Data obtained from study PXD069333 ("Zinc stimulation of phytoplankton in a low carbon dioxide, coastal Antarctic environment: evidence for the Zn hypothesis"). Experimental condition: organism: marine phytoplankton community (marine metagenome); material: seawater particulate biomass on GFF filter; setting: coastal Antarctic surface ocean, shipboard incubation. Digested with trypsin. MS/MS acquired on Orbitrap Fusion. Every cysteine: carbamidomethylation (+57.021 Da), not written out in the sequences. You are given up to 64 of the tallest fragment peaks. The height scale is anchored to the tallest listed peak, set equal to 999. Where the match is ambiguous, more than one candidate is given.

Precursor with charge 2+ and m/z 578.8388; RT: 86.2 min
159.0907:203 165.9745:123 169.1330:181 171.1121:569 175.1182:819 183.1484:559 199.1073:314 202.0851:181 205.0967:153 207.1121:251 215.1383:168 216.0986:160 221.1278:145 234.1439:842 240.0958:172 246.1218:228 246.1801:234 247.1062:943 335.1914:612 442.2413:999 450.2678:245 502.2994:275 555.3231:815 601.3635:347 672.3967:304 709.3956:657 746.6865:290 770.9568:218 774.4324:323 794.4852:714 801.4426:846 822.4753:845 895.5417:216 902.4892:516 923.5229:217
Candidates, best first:
  RLGDLPGLTSK (98%)
PTMs: none
Elemental formula: C50H89N15O16
Intensity explained: 39%
Residues the ladder does not order: R1-D4, P6-G7, S10-K11
Fragment ions: 442.2413 b4, 822.4753 b8, 234.1439 y2, 555.3231 b5, 794.4852 a8, 709.3956 b7, 335.1914 y3, 923.5229 b9